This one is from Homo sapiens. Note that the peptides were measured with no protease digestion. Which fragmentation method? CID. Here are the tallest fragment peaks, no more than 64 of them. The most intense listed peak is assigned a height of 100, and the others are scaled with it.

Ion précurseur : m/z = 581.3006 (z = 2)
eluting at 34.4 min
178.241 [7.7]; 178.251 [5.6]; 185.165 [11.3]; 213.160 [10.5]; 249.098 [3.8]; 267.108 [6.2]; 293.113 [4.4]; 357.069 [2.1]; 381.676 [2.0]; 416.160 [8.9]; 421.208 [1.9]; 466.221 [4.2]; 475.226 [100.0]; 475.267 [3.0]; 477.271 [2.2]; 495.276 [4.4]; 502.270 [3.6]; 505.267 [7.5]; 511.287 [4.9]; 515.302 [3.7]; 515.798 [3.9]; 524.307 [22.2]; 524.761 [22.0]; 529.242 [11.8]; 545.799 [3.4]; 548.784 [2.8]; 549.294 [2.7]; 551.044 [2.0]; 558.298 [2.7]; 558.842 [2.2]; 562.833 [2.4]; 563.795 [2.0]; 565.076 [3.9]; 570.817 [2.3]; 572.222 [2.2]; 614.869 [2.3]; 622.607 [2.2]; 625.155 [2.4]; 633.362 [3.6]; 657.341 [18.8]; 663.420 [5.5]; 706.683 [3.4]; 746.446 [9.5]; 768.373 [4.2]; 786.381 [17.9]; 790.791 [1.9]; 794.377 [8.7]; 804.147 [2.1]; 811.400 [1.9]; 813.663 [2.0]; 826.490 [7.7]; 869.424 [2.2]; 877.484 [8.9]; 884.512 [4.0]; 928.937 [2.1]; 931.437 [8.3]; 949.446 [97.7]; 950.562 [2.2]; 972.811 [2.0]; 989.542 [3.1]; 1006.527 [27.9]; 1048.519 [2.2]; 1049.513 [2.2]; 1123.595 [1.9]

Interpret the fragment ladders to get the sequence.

Taking the precursor at m/z 581.3006 with its charge of 2+, we get a neutral mass of 1160.587 Da.

y series, reading in from the C-terminus, initial value water plus a proton (19.018):
y? 416.160: +397.142 = a gap (residues unknown)
y? 529.242: +113.082 = L/I
y? 657.341: +128.099 = K
y? 786.381: +129.040 = E
y? 949.446: +163.065 = Y
y? 1048.519: +99.073 = V
From the last y ion up to MH+: 113.07 = L/I

We read the b series from the N-terminus, starting from a proton (1.007):
b2 213.160: +212.153 = a gap (could be L/I + V, in either order)
b4 505.267: +292.107 = a gap (could be E + Y, in either order)
b5 633.362: +128.095 = K
b6 746.446: +113.084 = L/I
b7 877.484: +131.038 = M
b8 1006.527: +129.043 = E
Taking water and the last b ion from MH+ leaves 137.06 = H

Peptide: IVYEKIMEH | calculated mass: 1160.590 Da. The steps do not tell L from I, so the letters chosen there are not shown by the ladders.

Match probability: 0.99
Assigned peaks:
ion	m/z
a2	185.17
b2	213.16
y2-H2O	267.11
internal YE	293.11
y3	416.16
internal YEK	421.21
y7-H2O 2+	466.22
y7 2+	475.23
a4	477.27
internal EKIM	502.27
b4	505.27
y8 2+	524.76
y4	529.24
b5	633.36
y5	657.34
b6	746.45
y6-H2O	768.37
y6	786.38
b7	877.48
y7-H2O	931.44
y7	949.45
b8	1006.53
y8	1048.52